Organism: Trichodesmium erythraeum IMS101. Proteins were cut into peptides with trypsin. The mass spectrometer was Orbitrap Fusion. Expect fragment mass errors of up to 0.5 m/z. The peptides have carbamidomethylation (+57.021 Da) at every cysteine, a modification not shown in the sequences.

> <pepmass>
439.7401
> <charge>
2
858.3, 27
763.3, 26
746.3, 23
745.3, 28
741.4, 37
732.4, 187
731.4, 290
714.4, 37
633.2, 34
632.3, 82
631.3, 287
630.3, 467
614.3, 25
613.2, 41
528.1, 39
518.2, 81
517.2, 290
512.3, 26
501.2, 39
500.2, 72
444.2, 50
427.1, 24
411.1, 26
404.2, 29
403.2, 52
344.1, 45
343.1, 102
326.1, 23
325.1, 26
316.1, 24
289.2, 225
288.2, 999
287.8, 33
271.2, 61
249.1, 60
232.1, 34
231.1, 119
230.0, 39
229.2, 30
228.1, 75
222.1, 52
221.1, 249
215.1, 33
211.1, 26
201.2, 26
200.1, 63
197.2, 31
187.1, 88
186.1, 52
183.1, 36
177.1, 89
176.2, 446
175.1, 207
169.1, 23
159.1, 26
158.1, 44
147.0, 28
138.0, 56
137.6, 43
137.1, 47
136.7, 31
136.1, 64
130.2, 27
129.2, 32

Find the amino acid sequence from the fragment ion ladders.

For the precursor at m/z 439.7401 in charge state 2+, the neutral mass is 877.466 Da.

y ions: C-terminus first, starting mass water plus a proton (19.018):
y1 175.1: +156.1 = R
y2 288.2: +113.1 = L/I
y3 403.2: +115.0 = D
y4 517.2: +114.0 = N
y5 630.3: +113.1 = L/I
y6 731.4: +101.1 = T
The last y ion falls 147.1 short of MH+, which corresponds to F

Calculated mass 877.466 Da; matched peptide FTLNDIR. Caveat: nothing in these steps tells L from I.

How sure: near certain
Assigned peaks:
288.2,y2
630.3,y5
731.4,y6
517.2,y4
221.1,a2
175.1,y1
231.1,b2-H2O
518.2,y4 M+1
500.2,y4-NH3
271.2,y2-NH3
249.1,b2
403.2,y3
158.1,y1-NH3
714.4,y6-NH3